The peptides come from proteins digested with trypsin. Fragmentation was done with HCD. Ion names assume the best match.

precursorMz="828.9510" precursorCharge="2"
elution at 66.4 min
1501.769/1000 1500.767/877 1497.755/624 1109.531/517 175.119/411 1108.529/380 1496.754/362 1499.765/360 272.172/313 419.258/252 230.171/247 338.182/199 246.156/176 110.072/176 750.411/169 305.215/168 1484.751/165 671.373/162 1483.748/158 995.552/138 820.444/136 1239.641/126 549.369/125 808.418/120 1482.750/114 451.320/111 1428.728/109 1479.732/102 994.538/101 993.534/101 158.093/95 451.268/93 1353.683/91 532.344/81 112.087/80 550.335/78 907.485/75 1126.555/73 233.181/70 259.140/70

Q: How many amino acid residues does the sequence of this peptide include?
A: Length: 12 residues.

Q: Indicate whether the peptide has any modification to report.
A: Yes. On the peptide: a TMTpro tag on the N-terminus and dioxidation on W3.

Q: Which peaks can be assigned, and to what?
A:
112.087 → immonium R-NH3
158.093 → y_1-NH3+
175.119 → y_1+
259.140 → y_2-NH3+
305.215 → tag ion
419.258 → b_1+
532.344 → b_2+
750.411 → b_3+
808.418 → y_8+
907.485 → y_9+
993.534 → b_6+
994.538 → b_6+ 13C
1108.529 → y_10-NH3+
1109.531 → y_10-NH3+ 13C

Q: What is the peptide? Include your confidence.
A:
#1 [+304.2071]-NLW[+31.9898]VSGLSSTTR, fairly high

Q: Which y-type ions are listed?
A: y1, y8 and y9.

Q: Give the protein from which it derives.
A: Scaffold attachment factor B2 (SAFB2, Q14151, Homo sapiens), residues 408 to 419.

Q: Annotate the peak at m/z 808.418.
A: Identity of m/z 808.418: y_8+ - the last 8 residues (SGLSSTTR), charge 1+.